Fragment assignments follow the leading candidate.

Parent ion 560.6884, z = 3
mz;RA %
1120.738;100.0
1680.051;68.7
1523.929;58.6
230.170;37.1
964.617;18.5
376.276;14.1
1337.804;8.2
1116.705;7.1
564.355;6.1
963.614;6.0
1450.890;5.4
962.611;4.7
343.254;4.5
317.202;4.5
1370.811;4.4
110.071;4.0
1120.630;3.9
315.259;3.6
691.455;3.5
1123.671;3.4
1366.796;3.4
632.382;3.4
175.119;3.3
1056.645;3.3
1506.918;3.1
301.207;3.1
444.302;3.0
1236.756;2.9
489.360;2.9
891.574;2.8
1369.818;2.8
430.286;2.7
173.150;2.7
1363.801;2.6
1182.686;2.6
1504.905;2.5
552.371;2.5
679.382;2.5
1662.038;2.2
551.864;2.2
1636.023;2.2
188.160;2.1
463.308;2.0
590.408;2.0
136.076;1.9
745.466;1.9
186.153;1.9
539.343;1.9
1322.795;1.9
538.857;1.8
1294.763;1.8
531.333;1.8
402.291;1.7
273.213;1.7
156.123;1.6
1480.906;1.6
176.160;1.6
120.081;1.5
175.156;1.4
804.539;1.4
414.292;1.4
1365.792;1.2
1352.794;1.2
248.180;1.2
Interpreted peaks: precursor 1680.05; tag ion 230.17; y1 376.28; y8 1337.80; b6 1116.71; y3 564.36; b1 343.25; a1 315.26; y6 1123.67; b2 444.30; y7 1236.76; y4 679.38; y2 463.31
Best candidate: [TMT6plex]-LTISK[TMT6plex]DTSK[TMT6plex]
Reliability: 90%
Elemental formula: C66[13C]12H137N14[15N]3O22; Calculated mass: 1679.0438 Da; Mass error: -0.2 ppm; Share of listed intensity explained: 35%; Cleavages seen: 7 of 8; Residues whose order the peaks leave open: S4-K5

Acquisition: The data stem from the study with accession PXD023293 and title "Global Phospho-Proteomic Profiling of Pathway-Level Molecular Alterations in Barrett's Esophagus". Sample from Homo sapiens. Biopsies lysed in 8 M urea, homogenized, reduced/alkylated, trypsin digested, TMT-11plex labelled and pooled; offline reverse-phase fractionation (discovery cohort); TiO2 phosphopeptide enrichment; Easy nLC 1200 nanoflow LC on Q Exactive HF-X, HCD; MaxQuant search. Conditions of this sample: material: esophageal biopsy; multiplexed: Barrett's esophagus, paired adjacent normal and non-Barrett's control biopsies. Proteolysis: trypsin. Data acquired on Q Exactive HF-X. The software merged each recognised isotope cluster into one peak at charge 1.